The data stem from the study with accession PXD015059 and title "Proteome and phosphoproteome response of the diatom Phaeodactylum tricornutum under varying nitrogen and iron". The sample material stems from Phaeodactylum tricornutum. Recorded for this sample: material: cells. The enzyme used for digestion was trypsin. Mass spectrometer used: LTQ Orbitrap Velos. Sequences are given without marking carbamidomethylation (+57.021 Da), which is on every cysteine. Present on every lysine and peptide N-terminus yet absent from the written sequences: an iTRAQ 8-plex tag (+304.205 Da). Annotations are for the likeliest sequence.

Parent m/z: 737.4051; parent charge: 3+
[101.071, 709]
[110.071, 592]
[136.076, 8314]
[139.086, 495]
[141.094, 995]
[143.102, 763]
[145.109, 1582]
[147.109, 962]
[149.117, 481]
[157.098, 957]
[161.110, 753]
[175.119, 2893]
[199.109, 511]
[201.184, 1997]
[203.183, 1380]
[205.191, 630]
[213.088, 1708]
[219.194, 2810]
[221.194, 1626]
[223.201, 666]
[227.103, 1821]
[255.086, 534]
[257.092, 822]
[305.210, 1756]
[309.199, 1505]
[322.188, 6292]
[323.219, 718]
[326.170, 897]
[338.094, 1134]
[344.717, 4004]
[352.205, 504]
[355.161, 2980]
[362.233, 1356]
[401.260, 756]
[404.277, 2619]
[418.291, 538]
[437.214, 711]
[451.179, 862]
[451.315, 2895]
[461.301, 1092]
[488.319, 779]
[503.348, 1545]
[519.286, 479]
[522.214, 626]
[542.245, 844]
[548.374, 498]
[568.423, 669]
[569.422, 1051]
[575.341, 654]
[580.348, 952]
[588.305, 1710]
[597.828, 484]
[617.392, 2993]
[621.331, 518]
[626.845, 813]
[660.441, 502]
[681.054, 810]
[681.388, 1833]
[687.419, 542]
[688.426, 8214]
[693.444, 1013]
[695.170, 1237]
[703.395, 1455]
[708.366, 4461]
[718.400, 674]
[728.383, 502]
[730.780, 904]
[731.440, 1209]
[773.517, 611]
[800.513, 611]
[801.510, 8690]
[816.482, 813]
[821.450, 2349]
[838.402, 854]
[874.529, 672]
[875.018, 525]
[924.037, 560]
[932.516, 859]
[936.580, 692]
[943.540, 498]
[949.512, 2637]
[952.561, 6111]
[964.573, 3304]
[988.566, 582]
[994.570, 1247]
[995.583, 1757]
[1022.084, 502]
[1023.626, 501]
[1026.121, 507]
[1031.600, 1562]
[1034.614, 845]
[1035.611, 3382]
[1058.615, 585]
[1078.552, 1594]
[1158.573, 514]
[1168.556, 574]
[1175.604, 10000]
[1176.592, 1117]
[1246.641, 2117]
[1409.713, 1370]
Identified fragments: [(175.119, "y1+ +R"), (322.188, "y2+ +F"), (437.214, "y3+ +D"), (621.331, "y5+ +AL"), (708.366, "y6+ +S"), (821.450, "y7+ +L"), (949.512, "y8+ +Q"), (1078.552, "y9+ +E"), (1175.604, "y10+ +P"), (588.305, "y10++"), (1246.641, "y11+ +A"), (1409.713, "y12+ +Y"), (404.277, "b1+ +V"), (503.348, "b2+ +V"), (617.392, "b3+ +N"), (688.426, "b4+ +A"), (801.510, "b5+ +L"), (964.573, "b6+ +Y"), (1035.611, "b7+ +A"), (1158.573, "y10-NH3+"), (773.517, "a5+"), (936.580, "a6+"), (199.109, "int(PE-CO)"), (227.103, "int(PE)"), (355.161, "int(PEQ)"), (101.071, "imm(Q)"), (136.076, "imm(Y)"), (305.210, "cleaved tag")]
Assignment: VVNALYAPEQLSALDFR (confidence 0.99)
Modified residues: only the fixed ones
Elemental formula: C94[13C]7H160N25[15N]O29
Calculated monoisotopic mass: 2209.2050 Da
Precursor mass error: -5.2 ppm
Matched intensity: 53%
Cleavages seen: 15 of 16
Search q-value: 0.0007
From protein: Uncharacterized protein (PTTT1_LOCUS49946, A0A8J9X9R7)
Neutral mass: 2209.193 Da
Residues whose order the peaks leave open: A13-L14